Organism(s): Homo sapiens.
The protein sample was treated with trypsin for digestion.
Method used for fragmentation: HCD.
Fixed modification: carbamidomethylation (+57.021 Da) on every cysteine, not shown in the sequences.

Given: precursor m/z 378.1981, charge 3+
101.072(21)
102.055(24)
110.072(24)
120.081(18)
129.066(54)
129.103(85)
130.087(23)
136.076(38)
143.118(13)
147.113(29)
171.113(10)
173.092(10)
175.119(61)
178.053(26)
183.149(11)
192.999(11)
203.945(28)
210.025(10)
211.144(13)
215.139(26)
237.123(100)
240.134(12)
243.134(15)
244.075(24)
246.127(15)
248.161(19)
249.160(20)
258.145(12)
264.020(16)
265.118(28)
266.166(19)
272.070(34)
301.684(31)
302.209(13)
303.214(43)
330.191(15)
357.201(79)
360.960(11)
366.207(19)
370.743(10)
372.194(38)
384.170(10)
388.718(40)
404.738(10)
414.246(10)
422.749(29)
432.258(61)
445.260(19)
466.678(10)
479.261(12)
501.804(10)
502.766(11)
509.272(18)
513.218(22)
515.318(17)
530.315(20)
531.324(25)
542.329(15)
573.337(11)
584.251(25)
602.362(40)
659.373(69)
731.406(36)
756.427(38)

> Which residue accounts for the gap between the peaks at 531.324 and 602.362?
The residue mass of alanine (A) is 71.037, which matches the gap of 71.038.

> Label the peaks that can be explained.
{"y(1)": 175.119, "y(2)": 303.214, "y(3)": 432.258, "y(4)": 531.324, "y(4)(2+)": 266.166, "y(5)": 602.362, "y(5)(2+)": 301.684, "y(6)": 731.406, "y(6)(2+)": 366.207, "y(7)(2+)": 422.749, "y(8)(2+)": 502.766, "y(3)-H2O": 414.246, "y(6)-H2O(2+)": 357.201, "b(2)-NH3": 272.070, "b(3)-H2O": 384.170, "b(4)-H2O": 513.218, "b(5)-H2O": 584.251, "a(1)": 101.072, "p-H2O(3+)": 372.194, "immonium E": 102.055}

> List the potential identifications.
QCIEAVEKR, very strong, 99%

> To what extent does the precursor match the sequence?
The error is +1.6 ppm, given a calculated m/z of 378.1975.

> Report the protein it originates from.
Rho GTPase-activating protein 15 (ARHGAP15, Q53QZ3), residues 300 to 308.